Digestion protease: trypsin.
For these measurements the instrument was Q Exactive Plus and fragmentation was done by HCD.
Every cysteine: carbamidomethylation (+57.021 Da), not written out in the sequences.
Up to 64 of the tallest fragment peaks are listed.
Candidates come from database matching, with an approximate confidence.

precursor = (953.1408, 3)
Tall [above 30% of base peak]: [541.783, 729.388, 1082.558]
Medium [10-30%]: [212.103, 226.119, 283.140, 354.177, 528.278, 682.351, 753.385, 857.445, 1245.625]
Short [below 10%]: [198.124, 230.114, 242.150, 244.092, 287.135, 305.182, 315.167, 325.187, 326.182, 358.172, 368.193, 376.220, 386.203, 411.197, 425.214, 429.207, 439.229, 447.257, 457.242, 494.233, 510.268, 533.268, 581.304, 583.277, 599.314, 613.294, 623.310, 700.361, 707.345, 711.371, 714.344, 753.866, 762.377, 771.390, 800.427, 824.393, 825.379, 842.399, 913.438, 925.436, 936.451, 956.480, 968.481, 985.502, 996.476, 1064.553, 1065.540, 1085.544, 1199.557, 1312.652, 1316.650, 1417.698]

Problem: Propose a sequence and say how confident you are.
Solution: AVGSAAAATAGQDQIQTAYPQGAPGQAASAK (confidence 99%)

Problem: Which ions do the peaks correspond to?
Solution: {"int PQ-CO": 198.124, "int QT-H2O": 212.103, "int PQ": 226.119, "int QT": 230.114, "int QI": 242.150, "int QD": 244.092, "int PQG": 283.140, "int GSAA": 287.135, "y3": 305.182, "b4": 315.167, "int PQGA": 354.177, "int TAGQ": 358.172, "b5-H2O": 368.193, "y4": 376.220, "b5": 386.203, "int PGQAA": 425.214, "b6-H2O": 439.229, "y5": 447.257, "b6": 457.242, "b7-H2O": 510.268, "b7": 528.278, "y12-NH3^2": 533.268, "y12^2": 541.783, "b8-H2O": 581.304, "b8": 599.314, "y13^2": 623.310, "b9-H2O": 682.351, "b9": 700.361, "y8-H2O": 711.371, "y8": 729.388, "b10-H2O": 753.385, "b10": 771.390, "y9": 800.427, "y10": 857.445, "b12": 956.480, "y11-NH3": 968.481, "y11": 985.502, "y12-H2O": 1064.553, "y12-NH3": 1065.540, "y12": 1082.558, "b14": 1199.557, "y13": 1245.625, "b15": 1312.652, "y14": 1316.650, "y15": 1417.698}

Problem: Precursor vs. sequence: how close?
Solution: Error +0.1 ppm vs. calculated m/z 953.1407.

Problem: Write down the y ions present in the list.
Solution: y3, y4, y5, y8, y9, y10, y11, y12, y13, y14 and y15.